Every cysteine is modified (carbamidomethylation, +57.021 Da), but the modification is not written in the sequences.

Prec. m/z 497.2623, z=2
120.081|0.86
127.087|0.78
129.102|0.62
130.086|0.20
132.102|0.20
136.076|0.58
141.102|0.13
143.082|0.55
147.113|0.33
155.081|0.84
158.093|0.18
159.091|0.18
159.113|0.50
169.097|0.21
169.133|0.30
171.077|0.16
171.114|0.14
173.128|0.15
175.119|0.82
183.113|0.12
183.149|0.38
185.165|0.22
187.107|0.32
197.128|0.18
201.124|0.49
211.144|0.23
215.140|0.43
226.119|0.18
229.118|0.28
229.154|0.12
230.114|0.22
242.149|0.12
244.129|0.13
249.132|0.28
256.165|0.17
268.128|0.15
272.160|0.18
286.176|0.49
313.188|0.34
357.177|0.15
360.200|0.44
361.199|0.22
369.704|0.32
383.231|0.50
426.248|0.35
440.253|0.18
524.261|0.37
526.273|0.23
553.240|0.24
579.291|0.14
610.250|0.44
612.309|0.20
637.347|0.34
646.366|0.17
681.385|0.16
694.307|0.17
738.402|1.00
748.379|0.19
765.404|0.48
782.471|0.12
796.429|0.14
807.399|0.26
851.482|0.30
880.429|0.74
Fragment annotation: immonium Y = 136.076, y1-NH3 = 158.093, immonium W = 159.091, y1 = 175.119, a2 = 201.124, b2 = 229.118, b3 = 357.177, y2 = 361.199, y3 = 524.261, y4 = 637.347, y5-NH3 = 748.379, y5 = 765.404, y6 = 880.429
Ranked matches:
1. IDQLYWR (firm)
Modifications: none; Molecular formula: C47H68N12O12; Mass error: +2.1 ppm; Bond coverage: 6 of 6; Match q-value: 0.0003; Residues the ladder does not order: none

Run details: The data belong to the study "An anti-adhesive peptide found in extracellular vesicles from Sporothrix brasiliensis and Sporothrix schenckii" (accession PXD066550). Source organism: Sporothrix sp. The proteins were cleaved with trypsin. Recorded with HCD fragmentation (instrument: Orbitrap Exploris 480).